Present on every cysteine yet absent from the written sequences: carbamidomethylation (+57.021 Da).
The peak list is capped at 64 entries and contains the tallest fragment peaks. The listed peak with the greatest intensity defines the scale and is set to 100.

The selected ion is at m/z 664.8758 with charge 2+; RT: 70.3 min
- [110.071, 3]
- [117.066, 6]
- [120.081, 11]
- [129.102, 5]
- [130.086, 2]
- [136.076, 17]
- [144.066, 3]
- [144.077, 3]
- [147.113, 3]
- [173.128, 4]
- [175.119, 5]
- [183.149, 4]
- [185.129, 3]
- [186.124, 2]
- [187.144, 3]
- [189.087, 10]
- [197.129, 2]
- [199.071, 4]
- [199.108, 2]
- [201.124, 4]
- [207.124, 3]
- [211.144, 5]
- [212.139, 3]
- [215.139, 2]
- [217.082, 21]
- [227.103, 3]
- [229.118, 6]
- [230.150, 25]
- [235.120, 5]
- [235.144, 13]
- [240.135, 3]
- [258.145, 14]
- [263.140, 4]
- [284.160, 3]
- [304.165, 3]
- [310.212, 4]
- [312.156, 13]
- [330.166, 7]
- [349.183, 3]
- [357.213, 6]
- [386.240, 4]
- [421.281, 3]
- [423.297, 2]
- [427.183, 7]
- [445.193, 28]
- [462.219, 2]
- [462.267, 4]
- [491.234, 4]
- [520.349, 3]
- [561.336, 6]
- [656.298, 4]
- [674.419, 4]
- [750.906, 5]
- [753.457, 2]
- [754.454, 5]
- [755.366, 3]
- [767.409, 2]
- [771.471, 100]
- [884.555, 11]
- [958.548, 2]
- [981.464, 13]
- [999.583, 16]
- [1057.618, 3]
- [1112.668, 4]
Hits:
#1 DTLDIPIVLSSR (prob. 0.99)
Calculated mass: 1327.7347 Da | Precursor error: +1.7 ppm | Explained intensity: 60% | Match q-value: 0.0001 | Taxon: Dehalobacter restrictus | Residues the ladder does not order: D1-T2
Labelled peaks: y1 175.119; y3 349.183; y4 462.267; y5 561.336; y6 674.419; y7 771.471; y7 2+ 386.240; y8 884.555; y9 999.583; y10 1112.668; b2 217.082; b3 330.166; b4 445.193; y7-H2O 753.457; b2-H2O 199.071; b3-H2O 312.156; b4-H2O 427.183; a2 189.087; internal LS-CO 173.128; internal IP-CO 183.149; internal TL-CO 187.144; internal TL-H2O 197.129; internal LS 201.124; internal IP 211.144; internal TL 215.139; internal LD 229.118; internal PIV 310.212; internal IPIV 423.297

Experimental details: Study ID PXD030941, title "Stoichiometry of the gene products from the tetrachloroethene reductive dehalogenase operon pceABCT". Organism: Dehalobacter restrictus. The peptides come from proteins digested with trypsin. Instrument used: Orbitrap Exploris 480. Fragmentation used: HCD.